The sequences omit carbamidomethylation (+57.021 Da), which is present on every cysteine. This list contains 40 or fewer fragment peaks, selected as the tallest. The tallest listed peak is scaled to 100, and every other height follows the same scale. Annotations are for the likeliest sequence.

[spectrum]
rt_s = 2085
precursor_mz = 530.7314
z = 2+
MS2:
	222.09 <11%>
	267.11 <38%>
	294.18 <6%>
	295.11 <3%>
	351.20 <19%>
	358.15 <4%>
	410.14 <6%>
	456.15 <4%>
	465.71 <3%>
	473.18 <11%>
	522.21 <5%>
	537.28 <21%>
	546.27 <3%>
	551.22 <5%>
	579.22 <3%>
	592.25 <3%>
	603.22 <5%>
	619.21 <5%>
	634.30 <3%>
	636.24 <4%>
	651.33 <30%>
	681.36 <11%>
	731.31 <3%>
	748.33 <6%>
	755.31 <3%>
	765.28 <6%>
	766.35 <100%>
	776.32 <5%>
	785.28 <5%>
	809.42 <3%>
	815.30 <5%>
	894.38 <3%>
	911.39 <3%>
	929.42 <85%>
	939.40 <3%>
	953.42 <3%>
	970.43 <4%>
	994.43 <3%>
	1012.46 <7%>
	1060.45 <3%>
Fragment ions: y2 (294.18), y3 (351.20), y4 (537.28), y5 (651.33), y6 (766.35), y7 (929.42), b2 (295.11), b3 (410.14), y5-NH3 (634.30), a2 (267.11), prec-NH3(2+) (522.21), prec (1060.45), int NWG (358.15), int DNWG (473.18), int YDNW (579.22)
Candidate: MYDNWGFK
Probability: 99%
Elemental formula: C50H65N11O13S; Explained intensity: 74%; Bond coverage: 6 of 7; Protein match: Bacterioferritin (CCNA_03371, A0A0H3CC54); Protein's organism: Caulobacter vibrioides; Observed mass: 1059.448 Da; Order not shown by the fragments: F7-K8

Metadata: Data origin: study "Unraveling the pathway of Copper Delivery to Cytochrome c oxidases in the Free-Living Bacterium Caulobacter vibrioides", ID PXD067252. Organism: Caulobacter vibrioides NA1000. The digest was prepared with trypsin. Spectra from timsTOF Pro.